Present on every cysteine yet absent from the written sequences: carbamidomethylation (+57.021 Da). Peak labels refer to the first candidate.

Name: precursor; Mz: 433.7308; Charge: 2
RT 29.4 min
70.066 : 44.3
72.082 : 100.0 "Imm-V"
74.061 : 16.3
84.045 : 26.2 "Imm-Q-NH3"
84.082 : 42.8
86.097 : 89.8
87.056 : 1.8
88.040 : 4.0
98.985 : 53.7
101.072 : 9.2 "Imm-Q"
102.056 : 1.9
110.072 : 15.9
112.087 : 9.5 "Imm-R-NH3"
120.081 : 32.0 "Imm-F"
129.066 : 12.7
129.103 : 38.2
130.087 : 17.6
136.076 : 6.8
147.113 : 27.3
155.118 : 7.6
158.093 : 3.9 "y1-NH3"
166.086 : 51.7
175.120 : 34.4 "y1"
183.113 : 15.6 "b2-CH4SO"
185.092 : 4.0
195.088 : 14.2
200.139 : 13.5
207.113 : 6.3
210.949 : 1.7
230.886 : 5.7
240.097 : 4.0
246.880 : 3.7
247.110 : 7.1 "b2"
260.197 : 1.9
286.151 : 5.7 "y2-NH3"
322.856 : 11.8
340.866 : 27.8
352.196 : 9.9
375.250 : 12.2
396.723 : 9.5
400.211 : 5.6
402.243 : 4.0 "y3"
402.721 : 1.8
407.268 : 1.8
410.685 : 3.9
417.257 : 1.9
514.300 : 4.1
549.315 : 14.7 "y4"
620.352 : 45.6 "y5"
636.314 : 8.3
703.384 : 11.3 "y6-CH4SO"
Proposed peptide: VM(+15.99)AFVQR
Probability: 95%
Mods: oxidation on M2; Calculated monoisotopic mass: 865.4480 Da; Error: -1.1 ppm; Intensity explained: 35%; Cleavages seen: 4 of 6; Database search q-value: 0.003; Observed mass: 865.447 Da

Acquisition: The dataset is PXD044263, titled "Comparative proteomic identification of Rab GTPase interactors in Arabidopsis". Origin (species): Arabidopsis thaliana. Sample conditions: strain: Col-0; material: roots; treatment: naphthyl acetic acid; dose: 5 µM; time: 3 days after treatment (17 days growth); medium: 0.3x Murashige and Skoog, 1% sucrose, liquid; extract: anti-GFP co-immunoprecipitation of crosslinked microsomes. Proteolysis was carried out with trypsin. Measured on Q Exactive.